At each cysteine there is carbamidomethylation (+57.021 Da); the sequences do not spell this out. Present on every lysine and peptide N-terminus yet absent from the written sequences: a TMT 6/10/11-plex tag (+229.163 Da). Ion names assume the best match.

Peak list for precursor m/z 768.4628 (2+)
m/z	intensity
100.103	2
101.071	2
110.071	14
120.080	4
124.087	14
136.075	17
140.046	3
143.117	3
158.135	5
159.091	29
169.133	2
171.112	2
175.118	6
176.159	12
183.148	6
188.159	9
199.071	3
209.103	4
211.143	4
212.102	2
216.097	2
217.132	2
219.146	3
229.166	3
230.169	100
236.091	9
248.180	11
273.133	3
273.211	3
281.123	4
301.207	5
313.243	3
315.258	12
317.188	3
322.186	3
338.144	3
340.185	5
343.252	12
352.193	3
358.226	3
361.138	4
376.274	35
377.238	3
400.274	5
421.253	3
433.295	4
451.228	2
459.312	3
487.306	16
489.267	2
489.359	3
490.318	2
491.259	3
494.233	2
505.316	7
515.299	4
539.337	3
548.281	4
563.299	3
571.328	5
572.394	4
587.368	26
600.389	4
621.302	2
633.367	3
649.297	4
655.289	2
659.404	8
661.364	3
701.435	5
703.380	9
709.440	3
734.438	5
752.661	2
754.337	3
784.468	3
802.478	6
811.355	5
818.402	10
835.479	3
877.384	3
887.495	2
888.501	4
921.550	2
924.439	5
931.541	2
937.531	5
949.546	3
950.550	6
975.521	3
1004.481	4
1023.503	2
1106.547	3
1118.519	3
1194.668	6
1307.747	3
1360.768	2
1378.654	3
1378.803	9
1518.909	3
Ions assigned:
376.274 y1 +K
490.318 y2 +N
587.368 y3 +P
734.438 y4 +F
835.479 y5 +T
343.252 b1 +L
400.274 b2 +G
487.306 b3 +S
600.389 b4 +L
701.435 b5 +T
802.478 b6 +T
949.546 b7 +F
784.468 b6-H2O
931.541 b7-H2O
315.258 a1
459.312 a3
572.394 a4
921.550 a7
120.080 Imm-F
230.169 cleaved tag
Putative peptide: LGSLTTFPNK
Chance of being right: 50%
Lower-ranked matches: IGSLTTFPNK, probability 50%
Leucine and isoleucine cannot be told apart here.
Precursor neutral mass: 1534.911 Da

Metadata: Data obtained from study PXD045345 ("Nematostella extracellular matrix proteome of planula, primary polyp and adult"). The sample is from Nematostella vectensis. Recorded for this sample: material: decellularized mesoglea (extracellular matrix). For digestion, trypsin was used. The peptides were measured on Q Exactive.